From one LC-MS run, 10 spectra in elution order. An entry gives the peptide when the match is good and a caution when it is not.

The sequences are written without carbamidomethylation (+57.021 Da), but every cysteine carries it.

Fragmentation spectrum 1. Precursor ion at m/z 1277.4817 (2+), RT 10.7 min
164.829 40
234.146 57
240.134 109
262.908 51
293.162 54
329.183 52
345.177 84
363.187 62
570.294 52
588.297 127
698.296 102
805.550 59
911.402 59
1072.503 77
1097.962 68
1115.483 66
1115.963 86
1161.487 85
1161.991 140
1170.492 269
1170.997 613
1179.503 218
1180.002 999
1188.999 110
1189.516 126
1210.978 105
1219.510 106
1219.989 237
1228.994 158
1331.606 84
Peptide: EKAEEEGGS[Phospho]EEEGSDRS[Phospho]PQESK [85%]
PTMs: phosphorylation on S9 and phosphorylation on S17
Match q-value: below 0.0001
Measured neutral mass: 2552.949 Da
Labelled peaks:
164.829 40 n/a
234.146 57 y2
240.134 109 b2-H2O
262.908 51 n/a
293.162 54 n/a
329.183 52 b3
345.177 84 y3-H2O
363.187 62 y3
570.294 52 y5-H2O
588.297 127 y5
698.296 102 b6-H2O
805.550 59 n/a
911.402 59 y7
1072.503 77 y10-H3PO4
1097.962 68 n/a
1115.483 66 n/a
1115.963 86 n/a
1161.487 85 n/a
1161.991 140 n/a
1170.492 269 y10
1170.997 613 n/a
1179.503 218 n/a
1180.002 999 n/a
1188.999 110 n/a
1189.516 126 n/a
1210.978 105 n/a
1219.510 106 n/a
1219.989 237 n/a
1228.994 158 n/a
1331.606 84 n/a

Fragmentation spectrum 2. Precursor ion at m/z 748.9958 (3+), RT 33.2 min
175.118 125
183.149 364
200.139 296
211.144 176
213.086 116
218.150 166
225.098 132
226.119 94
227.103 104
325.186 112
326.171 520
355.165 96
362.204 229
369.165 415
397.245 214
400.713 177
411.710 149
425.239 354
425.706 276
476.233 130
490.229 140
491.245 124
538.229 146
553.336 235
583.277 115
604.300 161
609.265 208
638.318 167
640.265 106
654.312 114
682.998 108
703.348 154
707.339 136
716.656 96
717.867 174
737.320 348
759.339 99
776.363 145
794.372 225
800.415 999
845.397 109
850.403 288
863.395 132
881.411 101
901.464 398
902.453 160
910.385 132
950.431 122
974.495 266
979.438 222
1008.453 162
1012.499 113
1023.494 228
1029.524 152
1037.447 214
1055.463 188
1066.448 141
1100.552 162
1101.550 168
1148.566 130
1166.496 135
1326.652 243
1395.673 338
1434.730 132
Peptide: IPDSTHAQLESSSSS[Phospho]FESQK [65%]; alternatively IPDSTHAQLESSSS[Phospho]SFESQK [20%]; alternatively IPDSTHAQLESSS[Phospho]SSFESQK [5%]
These differ only in where the modification sits.
Measured neutral mass: 2243.966 Da
Labelled peaks, assuming the first:
175.118 125 n/a
183.149 364 a2
200.139 296 n/a
211.144 176 b2
213.086 116 n/a
218.150 166 n/a
225.098 132 n/a
226.119 94 n/a
227.103 104 n/a
325.186 112 n/a
326.171 520 b3
355.165 96 n/a
362.204 229 y3
369.165 415 n/a
397.245 214 n/a
400.713 177 n/a
411.710 149 n/a
425.239 354 n/a
425.706 276 b8++
476.233 130 n/a
490.229 140 n/a
491.245 124 y4
538.229 146 int. PDSTH
553.336 235 n/a
583.277 115 n/a
604.300 161 n/a
609.265 208 int. PDSTHA
638.318 167 y5
640.265 106 n/a
654.312 114 n/a
682.998 108 n/a
703.348 154 n/a
707.339 136 y6-H3PO4
716.656 96 n/a
717.867 174 n/a
737.320 348 n/a
759.339 99 n/a
776.363 145 n/a
794.372 225 y7-H3PO4
800.415 999 n/a
845.397 109 n/a
850.403 288 b8
863.395 132 n/a
881.411 101 y8-H3PO4
901.464 398 n/a
902.453 160 n/a
910.385 132 n/a
950.431 122 n/a
974.495 266 n/a
979.438 222 n/a
1008.453 162 n/a
1012.499 113 n/a
1023.494 228 n/a
1029.524 152 n/a
1037.447 214 n/a
1055.463 188 y10-H3PO4
1066.448 141 y19++
1100.552 162 n/a
1101.550 168 n/a
1148.566 130 n/a
1166.496 135 n/a
1326.652 243 n/a
1395.673 338 n/a
1434.730 132 n/a

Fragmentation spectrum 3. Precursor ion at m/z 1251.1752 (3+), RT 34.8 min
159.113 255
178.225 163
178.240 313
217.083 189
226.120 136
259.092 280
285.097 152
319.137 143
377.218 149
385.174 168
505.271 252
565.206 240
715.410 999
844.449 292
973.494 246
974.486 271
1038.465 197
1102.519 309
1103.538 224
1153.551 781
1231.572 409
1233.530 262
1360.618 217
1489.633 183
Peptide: SVSETSEDKKDEES[Phospho]DEEEEEEEEEEPLGATTR [25%]; alternatively S[Phospho]VSETSEDKKDEESDEEEEEEEEEEPLGATTR [20%]; alternatively SVS[Phospho]ETSEDKKDEESDEEEEEEEEEEPLGATTR [20%]; alternatively SVSETS[Phospho]EDKKDEESDEEEEEEEEEEPLGATTR [15%]
These differ only in where the modification sits.
Measured neutral mass: 3750.504 Da
Labelled peaks, assuming the first:
159.113 255 a2
178.225 163 n/a
178.240 313 n/a
217.083 189 int. SE
226.120 136 n/a
259.092 280 int. EE
285.097 152 n/a
319.137 143 n/a
377.218 149 y3
385.174 168 b4-H2O
505.271 252 y5
565.206 240 n/a
715.410 999 y7
844.449 292 y8
973.494 246 y9
974.486 271 n/a
1038.465 197 n/a
1102.519 309 y10
1103.538 224 n/a
1153.551 781 n/a
1231.572 409 y11
1233.530 262 n/a
1360.618 217 y12
1489.633 183 n/a

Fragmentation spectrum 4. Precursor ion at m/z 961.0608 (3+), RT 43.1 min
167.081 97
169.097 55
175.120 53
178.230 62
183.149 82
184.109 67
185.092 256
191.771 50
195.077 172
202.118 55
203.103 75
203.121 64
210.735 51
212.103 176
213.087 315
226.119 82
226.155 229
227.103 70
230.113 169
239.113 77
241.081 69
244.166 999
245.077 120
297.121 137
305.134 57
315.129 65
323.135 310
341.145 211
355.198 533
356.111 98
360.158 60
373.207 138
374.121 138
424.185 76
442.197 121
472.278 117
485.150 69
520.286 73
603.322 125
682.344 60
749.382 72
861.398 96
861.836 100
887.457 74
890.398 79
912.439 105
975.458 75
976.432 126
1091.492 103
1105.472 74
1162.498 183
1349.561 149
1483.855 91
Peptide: ETQTPLATHQS[Phospho]EEDEEDEEMVEPK [55%]; alternatively ETQTPLAT[Phospho]HQSEEDEEDEEMVEPK [25%]; alternatively ETQT[Phospho]PLATHQSEEDEEDEEMVEPK [5%]
These differ only in where the modification sits.
Measured neutral mass: 2880.161 Da
Labelled peaks, assuming the first:
167.081 97 n/a
169.097 55 n/a
175.120 53 n/a
178.230 62 n/a
183.149 82 n/a
184.109 67 n/a
185.092 256 n/a
191.771 50 n/a
195.077 172 n/a
202.118 55 int. TQ-CO
203.103 75 a2
203.121 64 n/a
210.735 51 n/a
212.103 176 int. TQ-H2O
213.087 315 b2-H2O
226.119 82 n/a
226.155 229 y2-H2O
227.103 70 int. EP
230.113 169 int. TQ
239.113 77 int. TH
241.081 69 n/a
244.166 999 y2
245.077 120 int. ED
297.121 137 n/a
305.134 57 n/a
315.129 65 n/a
323.135 310 n/a
341.145 211 b3-H2O
355.198 533 y3-H2O
356.111 98 int. EED-H2O
360.158 60 int. EMV
373.207 138 y3
374.121 138 int. EED
424.185 76 n/a
442.197 121 b4-H2O
472.278 117 y4
485.150 69 n/a
520.286 73 int. PLATH
603.322 125 y5
682.344 60 n/a
749.382 72 n/a
861.398 96 y7
861.836 100 n/a
887.457 74 n/a
890.398 79 n/a
912.439 105 n/a
975.458 75 n/a
976.432 126 y8
1091.492 103 n/a
1105.472 74 y9
1162.498 183 y20-H3PO4++
1349.561 149 y11
1483.855 91 n/a

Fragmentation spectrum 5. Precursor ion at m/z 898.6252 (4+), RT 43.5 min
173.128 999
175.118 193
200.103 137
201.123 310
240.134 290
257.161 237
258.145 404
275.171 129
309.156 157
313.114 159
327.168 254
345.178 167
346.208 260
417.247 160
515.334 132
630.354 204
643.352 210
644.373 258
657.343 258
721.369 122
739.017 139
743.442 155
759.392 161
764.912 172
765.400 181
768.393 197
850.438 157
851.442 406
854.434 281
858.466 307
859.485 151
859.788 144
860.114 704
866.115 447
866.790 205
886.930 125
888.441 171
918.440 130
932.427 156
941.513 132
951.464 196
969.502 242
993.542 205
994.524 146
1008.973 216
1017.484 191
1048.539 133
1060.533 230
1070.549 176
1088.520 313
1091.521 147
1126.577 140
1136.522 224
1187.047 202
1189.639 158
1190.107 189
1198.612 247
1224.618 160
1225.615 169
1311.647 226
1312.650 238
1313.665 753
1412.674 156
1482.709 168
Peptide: [Gln->pyro-Glu]-QKS[Phospho]DAEEDGVTGS[Phospho]QDEEDSKPKAEEDEILNR [40%]; alternatively [Gln->pyro-Glu]-QKS[Phospho]DAEEDGVT[Phospho]GSQDEEDSKPKAEEDEILNR [35%]; alternatively [Gln->pyro-Glu]-QKSDAEEDGVT[Phospho]GS[Phospho]QDEEDSKPKAEEDEILNR [10%]
These differ only in where the modification sits.
Measured neutral mass: 3590.472 Da
Labelled peaks, assuming the first:
173.128 999 n/a
175.118 193 y1
200.103 137 n/a
201.123 310 n/a
240.134 290 b2
257.161 237 n/a
258.145 404 int. GVT
275.171 129 n/a
309.156 157 b3-H3PO4
313.114 159 n/a
327.168 254 n/a
345.178 167 n/a
346.208 260 n/a
417.247 160 n/a
515.334 132 y4
630.354 204 n/a
643.352 210 n/a
644.373 258 y5
657.343 258 y11++
721.369 122 n/a
739.017 139 n/a
743.442 155 n/a
759.392 161 y6
764.912 172 y13++
765.400 181 n/a
768.393 197 n/a
850.438 157 n/a
851.442 406 n/a
854.434 281 n/a
858.466 307 n/a
859.485 151 n/a
859.788 144 n/a
860.114 704 n/a
866.115 447 n/a
866.790 205 n/a
886.930 125 y15++
888.441 171 y7
918.440 130 n/a
932.427 156 n/a
941.513 132 n/a
951.464 196 y16++
969.502 242 n/a
993.542 205 n/a
994.524 146 n/a
1008.973 216 y17++
1017.484 191 y8
1048.539 133 n/a
1060.533 230 n/a
1070.549 176 n/a
1088.520 313 y9
1091.521 147 n/a
1126.577 140 n/a
1136.522 224 n/a
1187.047 202 n/a
1189.639 158 n/a
1190.107 189 n/a
1198.612 247 y10-H2O
1224.618 160 n/a
1225.615 169 n/a
1311.647 226 n/a
1312.650 238 n/a
1313.665 753 y11
1412.674 156 n/a
1482.709 168 n/a

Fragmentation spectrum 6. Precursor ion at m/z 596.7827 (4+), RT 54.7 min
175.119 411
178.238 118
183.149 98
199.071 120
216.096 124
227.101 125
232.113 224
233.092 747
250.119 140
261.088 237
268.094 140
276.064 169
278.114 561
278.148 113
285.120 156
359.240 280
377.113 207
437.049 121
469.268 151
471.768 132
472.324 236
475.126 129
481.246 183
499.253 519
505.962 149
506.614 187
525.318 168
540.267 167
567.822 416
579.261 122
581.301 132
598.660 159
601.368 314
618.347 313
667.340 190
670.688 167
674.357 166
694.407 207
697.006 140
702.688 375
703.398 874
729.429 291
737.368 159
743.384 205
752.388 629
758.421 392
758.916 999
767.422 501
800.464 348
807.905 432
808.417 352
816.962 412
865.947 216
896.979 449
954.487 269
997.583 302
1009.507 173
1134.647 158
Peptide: YNTDCVQGLTHS[Phospho]KAQEILAR [98%]
PTMs: phosphorylation on S12
Measured neutral mass: 2383.102 Da
Labelled peaks:
175.119 411 y1
178.238 118 n/a
183.149 98 n/a
199.071 120 n/a
216.096 124 int. NT
227.101 125 n/a
232.113 224 n/a
233.092 747 n/a
250.119 140 a2
261.088 237 b2-NH3
268.094 140 n/a
276.064 169 int. DC
278.114 561 b2
278.148 113 n/a
285.120 156 n/a
359.240 280 y3
377.113 207 int. TDC
437.049 121 n/a
469.268 151 n/a
471.768 132 n/a
472.324 236 y4
475.126 129 n/a
481.246 183 n/a
499.253 519 n/a
505.962 149 n/a
506.614 187 n/a
525.318 168 n/a
540.267 167 n/a
567.822 416 y10-H3PO4++
579.261 122 n/a
581.301 132 n/a
598.660 159 n/a
601.368 314 y5
618.347 313 y11-H3PO4++
667.340 190 y11++
670.688 167 n/a
674.357 166 n/a
694.407 207 n/a
697.006 140 n/a
702.688 375 n/a
703.398 874 y13-H3PO4++
729.429 291 y6
737.368 159 n/a
743.384 205 y13-H2O++
752.388 629 y13++
758.421 392 n/a
758.916 999 n/a
767.422 501 y14-H3PO4++
800.464 348 y7
807.905 432 y14-NH3++
808.417 352 n/a
816.962 412 y15-H3PO4++
865.947 216 y15++
896.979 449 y16-H3PO4++
954.487 269 y17-H3PO4++
997.583 302 y9-H3PO4
1009.507 173 n/a
1134.647 158 y10-H3PO4

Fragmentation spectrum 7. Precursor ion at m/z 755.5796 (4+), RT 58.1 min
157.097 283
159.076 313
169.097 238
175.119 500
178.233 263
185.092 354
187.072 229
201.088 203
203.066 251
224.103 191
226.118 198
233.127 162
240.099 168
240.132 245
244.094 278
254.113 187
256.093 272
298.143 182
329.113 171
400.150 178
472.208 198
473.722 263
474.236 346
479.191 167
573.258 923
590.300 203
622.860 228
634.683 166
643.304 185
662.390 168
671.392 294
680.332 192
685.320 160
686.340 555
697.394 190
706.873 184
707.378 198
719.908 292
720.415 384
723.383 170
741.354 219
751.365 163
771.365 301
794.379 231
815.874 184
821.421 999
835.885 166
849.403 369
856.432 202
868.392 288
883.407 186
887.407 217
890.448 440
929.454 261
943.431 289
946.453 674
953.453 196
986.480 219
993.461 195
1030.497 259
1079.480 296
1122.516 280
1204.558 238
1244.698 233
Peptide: ASDSGPSSSSSSSSS[Phospho]PPRTPFPYITCHR [40%]; alternatively ASDSGPSSSSSSS[Phospho]SSPPRTPFPYITCHR [15%]; alternatively ASDSGPSSSSSS[Phospho]SSSPPRTPFPYITCHR [15%]; alternatively ASDSGPSSSSSSSS[Phospho]SPPRTPFPYITCHR [10%]
These differ only in where the modification sits.
Measured neutral mass: 3018.289 Da
Labelled peaks, assuming the first:
157.097 283 n/a
159.076 313 b2
169.097 238 n/a
175.119 500 y1
178.233 263 n/a
185.092 354 n/a
187.072 229 n/a
201.088 203 n/a
203.066 251 n/a
224.103 191 n/a
226.118 198 n/a
233.127 162 n/a
240.099 168 n/a
240.132 245 n/a
244.094 278 n/a
254.113 187 n/a
256.093 272 b3-H2O
298.143 182 n/a
329.113 171 n/a
400.150 178 b5-H2O
472.208 198 y3
473.722 263 n/a
474.236 346 n/a
479.191 167 n/a
573.258 923 y4
590.300 203 n/a
622.860 228 n/a
634.683 166 n/a
643.304 185 n/a
662.390 168 n/a
671.392 294 n/a
680.332 192 n/a
685.320 160 n/a
686.340 555 y5
697.394 190 n/a
706.873 184 n/a
707.378 198 n/a
719.908 292 n/a
720.415 384 n/a
723.383 170 n/a
741.354 219 n/a
751.365 163 n/a
771.365 301 n/a
794.379 231 n/a
815.874 184 n/a
821.421 999 y13++
835.885 166 n/a
849.403 369 y6
856.432 202 n/a
868.392 288 n/a
883.407 186 n/a
887.407 217 n/a
890.448 440 n/a
929.454 261 n/a
943.431 289 n/a
946.453 674 y7
953.453 196 n/a
986.480 219 y17-H3PO4++
993.461 195 n/a
1030.497 259 n/a
1079.480 296 n/a
1122.516 280 n/a
1204.558 238 n/a
1244.698 233 n/a

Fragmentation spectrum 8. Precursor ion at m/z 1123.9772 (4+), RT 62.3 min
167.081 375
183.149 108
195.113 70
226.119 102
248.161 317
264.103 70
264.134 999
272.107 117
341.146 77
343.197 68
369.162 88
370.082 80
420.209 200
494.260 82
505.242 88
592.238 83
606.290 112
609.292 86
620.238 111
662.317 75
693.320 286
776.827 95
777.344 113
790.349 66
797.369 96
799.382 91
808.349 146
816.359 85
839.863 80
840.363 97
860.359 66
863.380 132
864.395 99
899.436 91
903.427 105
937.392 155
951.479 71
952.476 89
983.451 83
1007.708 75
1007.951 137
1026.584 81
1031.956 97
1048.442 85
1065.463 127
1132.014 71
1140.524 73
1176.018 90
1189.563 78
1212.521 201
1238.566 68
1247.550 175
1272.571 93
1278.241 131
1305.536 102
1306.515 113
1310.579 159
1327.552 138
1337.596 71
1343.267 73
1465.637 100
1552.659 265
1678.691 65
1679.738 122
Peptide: MAS[Phospho]PPPSGPPSAAHTPFHQS[Phospho]PVEEKSEPQDFQEDSWGDTK [45%]; alternatively MAS[Phospho]PPPSGPPSAAHT[Phospho]PFHQSPVEEKSEPQDFQEDSWGDTK [20%]; alternatively MAS[Phospho]PPPS[Phospho]GPPSAAHTPFHQSPVEEKSEPQDFQEDSWGDTK [10%]; alternatively MAS[Phospho]PPPSGPPS[Phospho]AAHTPFHQSPVEEKSEPQDFQEDSWGDTK [5%]
These differ only in where the modification sits.
Measured neutral mass: 4491.880 Da
Labelled peaks, assuming the first:
167.081 375 n/a
183.149 108 n/a
195.113 70 n/a
226.119 102 n/a
248.161 317 y2
264.103 70 n/a
264.134 999 n/a
272.107 117 b3-H3PO4
341.146 77 int. PQD
343.197 68 n/a
369.162 88 b4-H3PO4
370.082 80 b3
420.209 200 y4
494.260 82 n/a
505.242 88 n/a
592.238 83 n/a
606.290 112 y5
609.292 86 n/a
620.238 111 n/a
662.317 75 n/a
693.320 286 y6
776.827 95 y13++
777.344 113 n/a
790.349 66 y7-H2O
797.369 96 n/a
799.382 91 n/a
808.349 146 y7
816.359 85 n/a
839.863 80 n/a
840.363 97 n/a
860.359 66 n/a
863.380 132 n/a
864.395 99 n/a
899.436 91 n/a
903.427 105 n/a
937.392 155 y8
951.479 71 n/a
952.476 89 n/a
983.451 83 n/a
1007.708 75 n/a
1007.951 137 n/a
1026.584 81 n/a
1031.956 97 n/a
1048.442 85 y9-NH3
1065.463 127 y9
1132.014 71 n/a
1140.524 73 n/a
1176.018 90 y20++
1189.563 78 n/a
1212.521 201 y10
1238.566 68 n/a
1247.550 175 n/a
1272.571 93 n/a
1278.241 131 y34+++
1305.536 102 n/a
1306.515 113 n/a
1310.579 159 y35+++
1327.552 138 y11
1337.596 71 n/a
1343.267 73 n/a
1465.637 100 y24++
1552.659 265 y13
1678.691 65 n/a
1679.738 122 n/a

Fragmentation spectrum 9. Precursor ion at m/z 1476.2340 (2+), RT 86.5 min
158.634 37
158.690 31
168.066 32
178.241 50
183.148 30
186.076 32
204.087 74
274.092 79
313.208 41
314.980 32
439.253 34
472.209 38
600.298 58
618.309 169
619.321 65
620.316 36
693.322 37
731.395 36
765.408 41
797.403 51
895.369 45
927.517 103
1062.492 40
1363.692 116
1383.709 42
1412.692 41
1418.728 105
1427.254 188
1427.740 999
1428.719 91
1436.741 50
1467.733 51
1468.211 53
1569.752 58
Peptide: RRGS[Phospho]GSVDETLFALPAASEPVIPSSAEK [60%]; alternatively RRGSGS[Phospho]VDETLFALPAASEPVIPSSAEK [30%]
These differ only in where the modification sits.
Measured neutral mass: 2950.453 Da
Labelled peaks, assuming the first:
158.634 37 n/a
158.690 31 n/a
168.066 32 n/a
178.241 50 n/a
183.148 30 n/a
186.076 32 n/a
204.087 74 n/a
274.092 79 n/a
313.208 41 b2
314.980 32 n/a
439.253 34 b4-H3PO4
472.209 38 n/a
600.298 58 y6-H2O
618.309 169 y6
619.321 65 n/a
620.316 36 n/a
693.322 37 n/a
731.395 36 y7
765.408 41 n/a
797.403 51 b8-H3PO4
895.369 45 b8
927.517 103 y9
1062.492 40 n/a
1363.692 116 n/a
1383.709 42 n/a
1412.692 41 n/a
1418.728 105 n/a
1427.254 188 parent-H3PO4++
1427.740 999 n/a
1428.719 91 n/a
1436.741 50 n/a
1467.733 51 parent-NH3++
1468.211 53 n/a
1569.752 58 b14

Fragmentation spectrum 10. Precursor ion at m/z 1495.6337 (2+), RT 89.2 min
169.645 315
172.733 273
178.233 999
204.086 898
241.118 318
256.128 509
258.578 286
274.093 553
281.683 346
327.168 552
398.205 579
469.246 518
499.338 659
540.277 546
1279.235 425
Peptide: [Acetyl]-AAAAAAAAAAGDSDSWDADT[Phospho]FSMEDPVRK [20%]; alternatively [Acetyl]-AAAAAAAAAAGDSDSWDADTFS[Phospho]MEDPVRK [20%]; alternatively [Acetyl]-AAAAAAAAAAGDS[Phospho]DSWDADTFSMEDPVRK [10%]; alternatively [Acetyl]-AAAAAAAAAAGDSDS[Phospho]WDADTFSMEDPVRK [10%]
These differ only in where the modification sits.
Measured neutral mass: 2989.253 Da
Labelled peaks, assuming the first:
169.645 315 n/a
172.733 273 n/a
178.233 999 n/a
204.086 898 n/a
241.118 318 n/a
256.128 509 b3
258.578 286 n/a
274.093 553 n/a
281.683 346 n/a
327.168 552 b4
398.205 579 b5
469.246 518 b6
499.338 659 y4
540.277 546 b7
1279.235 425 n/a

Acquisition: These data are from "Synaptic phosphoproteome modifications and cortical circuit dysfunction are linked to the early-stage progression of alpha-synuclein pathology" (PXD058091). The sample comes from Mus musculus. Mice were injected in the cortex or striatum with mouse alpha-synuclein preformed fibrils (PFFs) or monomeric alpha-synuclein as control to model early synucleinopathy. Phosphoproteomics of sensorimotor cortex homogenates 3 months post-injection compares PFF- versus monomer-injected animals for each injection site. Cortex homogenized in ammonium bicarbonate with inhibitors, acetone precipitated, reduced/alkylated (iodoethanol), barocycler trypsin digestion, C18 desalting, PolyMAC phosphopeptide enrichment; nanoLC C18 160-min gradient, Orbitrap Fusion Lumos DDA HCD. Experimental condition: strain: C57; material: sensorimotor cortex homogenate; treatment: monomeric alpha-synuclein (control); time: 3 months post-injection; extract: phosphopeptide enrichment (PolyMAC). Enzyme: trypsin. Fragmentation was carried out by HCD, with Orbitrap Fusion Lumos as the instrument.